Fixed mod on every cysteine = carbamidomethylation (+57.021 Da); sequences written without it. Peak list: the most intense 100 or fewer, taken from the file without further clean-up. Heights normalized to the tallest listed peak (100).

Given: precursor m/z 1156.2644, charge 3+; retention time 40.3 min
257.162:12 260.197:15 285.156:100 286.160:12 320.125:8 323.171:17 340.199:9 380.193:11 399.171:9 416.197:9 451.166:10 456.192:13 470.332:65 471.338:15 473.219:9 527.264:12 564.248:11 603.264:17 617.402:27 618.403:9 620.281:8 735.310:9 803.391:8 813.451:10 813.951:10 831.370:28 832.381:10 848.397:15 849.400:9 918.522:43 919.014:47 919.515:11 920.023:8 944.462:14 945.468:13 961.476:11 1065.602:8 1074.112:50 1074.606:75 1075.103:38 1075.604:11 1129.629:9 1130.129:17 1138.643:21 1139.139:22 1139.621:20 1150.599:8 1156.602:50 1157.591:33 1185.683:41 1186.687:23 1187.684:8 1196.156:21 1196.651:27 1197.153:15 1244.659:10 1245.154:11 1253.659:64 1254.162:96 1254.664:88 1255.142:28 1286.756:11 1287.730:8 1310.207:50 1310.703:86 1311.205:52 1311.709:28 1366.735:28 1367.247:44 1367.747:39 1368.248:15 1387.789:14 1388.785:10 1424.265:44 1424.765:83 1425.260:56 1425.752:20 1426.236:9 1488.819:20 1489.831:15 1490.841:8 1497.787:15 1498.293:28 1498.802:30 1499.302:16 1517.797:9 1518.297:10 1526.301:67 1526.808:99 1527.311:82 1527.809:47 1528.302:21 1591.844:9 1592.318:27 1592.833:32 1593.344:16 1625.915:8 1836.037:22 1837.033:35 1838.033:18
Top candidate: GNLMGFDLIDDEPTLPLHTTTPAETAVFPIIK [very strong, 98%]
Mods: none
Molecular formula: C158H248N36O49S
Error: -0.8 ppm
Matched intensity: 86%
Species: Myxococcus xanthus
Order not shown by the fragments: G1-L3, P13-L15, P16-L17, P22-V27, P29-I30, I31-K32
Peak labels: [(257.162, "a3"), (260.197, "y2"), (285.156, "b3"), (286.160, "b3 isotope"), (320.125, "GFD internal"), (399.171, "b4-NH3"), (416.197, "b4"), (451.166, "MGFD internal"), (456.192, "b5-NH3"), (470.332, "y4"), (471.338, "y4 isotope"), (473.219, "b5"), (603.264, "b6-NH3"), (617.402, "y5"), (618.403, "y5 isotope"), (620.281, "b6"), (735.310, "b7"), (813.451, "y15++"), (813.951, "y15++ isotope"), (831.370, "b8-NH3"), (848.397, "b8"), (849.400, "b8 isotope"), (918.522, "y17++"), (944.462, "b9-NH3"), (945.468, "b9-NH3 isotope"), (961.476, "b9"), (1065.602, "y20-NH3++"), (1074.112, "y20++"), (1074.606, "y20++ isotope"), (1075.103, "y20++ 2nd isotope"), (1075.604, "y20++ 3rd isotope"), (1129.629, "y21-H2O++"), (1130.129, "y21-NH3++"), (1138.643, "y21++"), (1139.139, "y21++ isotope"), (1150.599, "precursor-NH3+++"), (1185.683, "y11"), (1186.687, "y11 isotope"), (1187.684, "y11 2nd isotope"), (1196.156, "y22++"), (1196.651, "y22++ isotope"), (1197.153, "y22++ 2nd isotope"), (1244.659, "y23-H2O++"), (1245.154, "y23-H2O++ isotope"), (1253.659, "y23++"), (1254.162, "y23++ isotope"), (1254.664, "y23++ 2nd isotope"), (1286.756, "y12"), (1310.207, "y24++"), (1310.703, "y24++ isotope"), (1311.205, "y24++ 2nd isotope"), (1311.709, "y24++ 3rd isotope"), (1366.735, "y25++"), (1367.247, "y25++ isotope"), (1367.747, "y25++ 2nd isotope"), (1368.248, "y25++ 3rd isotope"), (1387.789, "y13"), (1388.785, "y13 isotope"), (1424.265, "y26++"), (1424.765, "y26++ isotope"), (1425.260, "y26++ 2nd isotope"), (1425.752, "y26++ 3rd isotope"), (1488.819, "y14"), (1489.831, "y14 isotope"), (1490.841, "y14 2nd isotope"), (1497.787, "y27++"), (1498.293, "y27++ isotope"), (1498.802, "y27++ 2nd isotope"), (1499.302, "y27++ 3rd isotope"), (1517.797, "y28-NH3++"), (1518.297, "y28-NH3++ isotope"), (1526.301, "y28++"), (1526.808, "y28++ isotope"), (1527.311, "y28++ 2nd isotope"), (1527.809, "y28++ 3rd isotope"), (1591.844, "y29++"), (1625.915, "y15"), (1836.037, "y17"), (1837.033, "y17 isotope"), (1838.033, "y17 2nd isotope")]

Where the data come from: Species: Myxococcus xanthus. Conditions of this sample: material: cells; treatment: biotin 100 µM and cephalexin 35 µg/ml; time: 4 h; medium: 1% CTT liquid medium; extract: streptavidin enrichment of biotinylated proteins, on-bead tryptic digest. Cleaved with trypsin. Acquired on Orbitrap Exploris 480 with HCD.